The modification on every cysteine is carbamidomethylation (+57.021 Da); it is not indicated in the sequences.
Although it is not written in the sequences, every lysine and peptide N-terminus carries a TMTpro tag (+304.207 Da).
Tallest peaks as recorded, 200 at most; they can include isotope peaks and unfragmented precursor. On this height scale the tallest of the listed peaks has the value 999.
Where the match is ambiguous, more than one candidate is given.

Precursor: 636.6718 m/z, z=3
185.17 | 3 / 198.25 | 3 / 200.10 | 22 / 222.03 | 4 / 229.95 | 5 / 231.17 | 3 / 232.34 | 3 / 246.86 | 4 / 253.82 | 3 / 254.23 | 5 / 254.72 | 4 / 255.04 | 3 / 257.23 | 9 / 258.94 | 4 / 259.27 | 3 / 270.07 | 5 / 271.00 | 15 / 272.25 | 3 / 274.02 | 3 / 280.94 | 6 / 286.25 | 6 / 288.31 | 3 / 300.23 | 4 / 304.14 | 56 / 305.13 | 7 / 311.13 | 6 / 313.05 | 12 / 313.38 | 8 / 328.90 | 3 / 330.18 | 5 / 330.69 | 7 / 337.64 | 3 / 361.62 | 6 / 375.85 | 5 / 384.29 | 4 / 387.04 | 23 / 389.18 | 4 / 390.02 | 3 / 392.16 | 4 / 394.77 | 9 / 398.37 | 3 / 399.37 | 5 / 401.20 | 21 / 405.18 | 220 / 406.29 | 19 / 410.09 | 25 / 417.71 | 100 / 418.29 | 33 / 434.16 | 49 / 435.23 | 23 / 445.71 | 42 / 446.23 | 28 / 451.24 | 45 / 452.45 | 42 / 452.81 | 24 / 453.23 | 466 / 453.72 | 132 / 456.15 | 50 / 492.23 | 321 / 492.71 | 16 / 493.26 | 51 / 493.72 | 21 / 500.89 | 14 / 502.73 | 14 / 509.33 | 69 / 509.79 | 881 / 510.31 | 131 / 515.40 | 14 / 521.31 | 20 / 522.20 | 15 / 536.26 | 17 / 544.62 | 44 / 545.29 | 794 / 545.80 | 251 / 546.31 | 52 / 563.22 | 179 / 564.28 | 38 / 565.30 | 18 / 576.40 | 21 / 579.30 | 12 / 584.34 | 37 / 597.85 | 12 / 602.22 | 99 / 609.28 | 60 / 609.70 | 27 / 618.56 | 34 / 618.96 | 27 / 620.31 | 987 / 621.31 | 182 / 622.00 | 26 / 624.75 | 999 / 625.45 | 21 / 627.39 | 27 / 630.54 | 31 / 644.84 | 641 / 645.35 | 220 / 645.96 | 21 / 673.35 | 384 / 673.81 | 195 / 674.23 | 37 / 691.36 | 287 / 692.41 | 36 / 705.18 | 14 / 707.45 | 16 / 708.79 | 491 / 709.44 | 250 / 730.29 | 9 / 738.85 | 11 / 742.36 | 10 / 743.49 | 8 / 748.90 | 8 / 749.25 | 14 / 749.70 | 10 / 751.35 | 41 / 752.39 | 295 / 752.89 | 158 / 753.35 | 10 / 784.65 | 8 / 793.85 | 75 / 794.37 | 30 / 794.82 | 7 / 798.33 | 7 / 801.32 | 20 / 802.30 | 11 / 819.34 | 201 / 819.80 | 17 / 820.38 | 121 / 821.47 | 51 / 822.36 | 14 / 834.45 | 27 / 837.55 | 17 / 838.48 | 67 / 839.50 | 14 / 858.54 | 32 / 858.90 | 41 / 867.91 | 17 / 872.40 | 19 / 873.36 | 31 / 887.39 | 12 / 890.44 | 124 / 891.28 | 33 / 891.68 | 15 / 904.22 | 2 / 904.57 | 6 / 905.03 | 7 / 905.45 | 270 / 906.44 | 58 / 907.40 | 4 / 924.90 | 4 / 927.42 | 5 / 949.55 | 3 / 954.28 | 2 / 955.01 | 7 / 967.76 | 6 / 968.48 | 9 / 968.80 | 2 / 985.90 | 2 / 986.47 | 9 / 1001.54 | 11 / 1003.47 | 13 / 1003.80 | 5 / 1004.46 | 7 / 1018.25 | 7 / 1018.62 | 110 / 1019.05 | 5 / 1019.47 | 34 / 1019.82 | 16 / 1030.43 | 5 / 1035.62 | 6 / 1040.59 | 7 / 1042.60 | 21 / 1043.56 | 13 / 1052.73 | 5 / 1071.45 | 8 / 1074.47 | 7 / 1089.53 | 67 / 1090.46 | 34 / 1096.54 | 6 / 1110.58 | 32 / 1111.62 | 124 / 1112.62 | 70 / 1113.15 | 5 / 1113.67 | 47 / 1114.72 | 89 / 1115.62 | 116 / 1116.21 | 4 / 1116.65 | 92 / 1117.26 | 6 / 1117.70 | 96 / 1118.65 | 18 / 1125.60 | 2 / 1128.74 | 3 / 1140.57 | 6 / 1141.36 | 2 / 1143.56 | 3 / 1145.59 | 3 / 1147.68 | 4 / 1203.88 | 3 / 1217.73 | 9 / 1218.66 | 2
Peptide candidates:
1. ISAEEAIAQAGASTER (0.99)
Mods: only the fixed ones
Chemical formula: C73[13C]7H135N21[15N]2O30
Calculated mass: 1906.9921 Da
Mass error: +0.8 ppm
Share of listed intensity explained: 59%
Cleavages seen: 12 of 15
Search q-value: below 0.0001
Species: Streptomyces formicae
Observed mass: 1906.994 Da
Order taken from the database: S2-A3, E15-R16
Fragment assignments:
304.14,y2
405.18,y3
406.29,y3 iso1
410.09,y8^2
417.71,b5^2
418.29,b1
445.71,y9^2
453.23,b6^2
492.23,y4
509.79,b7^2
545.29,b8^2
563.22,y5
564.28,y5 iso1
576.40,b3
602.22,y12^2 or y6-H2O
609.28,b9^2
620.31,y6
621.31,y6 iso1
644.84,b10^2
673.35,b11^2
691.36,y7
692.41,y7 iso1
708.79,b12^2
752.39,b13^2
819.34,y8
834.45,b5
873.36,y9-NH3
890.44,y9
891.28,y9 iso1
905.45,b6
906.44,b6 iso1
1018.62,b7
1089.53,b8
1090.46,b8 iso1

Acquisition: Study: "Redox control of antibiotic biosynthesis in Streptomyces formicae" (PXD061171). The biological material was derived from Streptomyces formicae. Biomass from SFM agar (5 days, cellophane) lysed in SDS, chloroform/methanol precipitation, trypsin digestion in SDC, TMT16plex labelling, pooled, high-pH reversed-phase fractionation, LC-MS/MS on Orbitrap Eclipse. Sample conditions: material: whole-cell biomass; medium: SFM agar; time: 5 days growth. The proteins underwent trypsin digestion. Run on Orbitrap Eclipse, fragmented with CID. MS2 resolution: low (0.5 m/z tolerance).